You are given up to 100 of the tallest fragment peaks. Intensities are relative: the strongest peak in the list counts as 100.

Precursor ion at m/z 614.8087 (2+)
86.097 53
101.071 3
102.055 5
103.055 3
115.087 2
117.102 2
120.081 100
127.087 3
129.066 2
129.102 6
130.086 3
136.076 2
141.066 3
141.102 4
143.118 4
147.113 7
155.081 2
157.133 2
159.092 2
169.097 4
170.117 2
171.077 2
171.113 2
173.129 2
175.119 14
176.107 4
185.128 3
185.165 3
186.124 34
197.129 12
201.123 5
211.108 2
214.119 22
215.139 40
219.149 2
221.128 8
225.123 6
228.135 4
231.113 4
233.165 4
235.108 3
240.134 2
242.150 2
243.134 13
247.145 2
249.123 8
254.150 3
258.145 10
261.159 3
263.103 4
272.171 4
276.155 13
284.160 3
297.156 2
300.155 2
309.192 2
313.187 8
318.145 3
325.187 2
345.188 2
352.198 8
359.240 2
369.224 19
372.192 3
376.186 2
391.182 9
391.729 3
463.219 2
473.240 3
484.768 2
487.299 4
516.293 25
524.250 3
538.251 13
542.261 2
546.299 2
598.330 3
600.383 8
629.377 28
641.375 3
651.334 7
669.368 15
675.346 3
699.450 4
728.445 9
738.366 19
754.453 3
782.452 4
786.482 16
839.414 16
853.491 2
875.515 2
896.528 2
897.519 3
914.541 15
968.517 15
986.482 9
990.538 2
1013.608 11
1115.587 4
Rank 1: ELFTSLFDEK
Estimated confidence: very high
Mods: none
Molecular formula: C57H85N11O19
Share of listed intensity explained: 49%
Protein: Tryptophan 2,3-dioxygenase (TDO2, A0A8C4NWU7)
Marked peaks: 86.097: immonium L/I, 102.055: a1, 120.081: immonium F, 129.102: y1-H2O, 130.086: y1-NH3, 147.113: y1, 173.129: int. SL-CO, 201.123: int. SL, 215.139: a2, 221.128: int. FT-CO, 225.123: b2-H2O, 231.113: int. FT-H2O, 233.165: int. LF-CO, 235.108: int. FD-CO, 243.134: b2, 249.123: int. FT, 258.145: y2-H2O, 261.159: int. LF, 263.103: int. FD, 276.155: y2, 372.192: b3-H2O, 376.186: int. LFD, 391.182: y3, 463.219: int. SLFD, 473.240: b4-H2O, 538.251: y4, 651.334: y5, 738.366: y6, 839.414: y7, 986.482: y8
Probable second peptide in the scan: STRPGVAIADFVIFPPR (3+), giving 175.119: y1, 272.171: y2, 345.188: b3, 369.224: y3, 516.293: y4, 598.330: b6, 629.377: y5, 669.368: b7, 728.445: y6, 782.452: b8, 853.491: b9, 875.515: y7, 968.517: b10, 990.538: y8, 1115.587: b11

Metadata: The sample under study is from Dicentrarchus labrax. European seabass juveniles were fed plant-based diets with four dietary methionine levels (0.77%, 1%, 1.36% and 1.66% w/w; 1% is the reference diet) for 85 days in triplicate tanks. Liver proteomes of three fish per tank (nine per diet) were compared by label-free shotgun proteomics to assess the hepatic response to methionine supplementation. Liver protein extracted in urea/thiourea/CHAPS, 2-D cleanup, SP3 preparation, Trypsin/LysC digestion; nanoLC on 50 cm C18 EASY-Spray column coupled to Q Exactive, positive DDA top-10 HCD; TOP3 precursor-intensity label-free quantification. The sample: material: liver; time: 85 days of feeding. Digestion was done with trypsin. Instrument of acquisition: Q Exactive.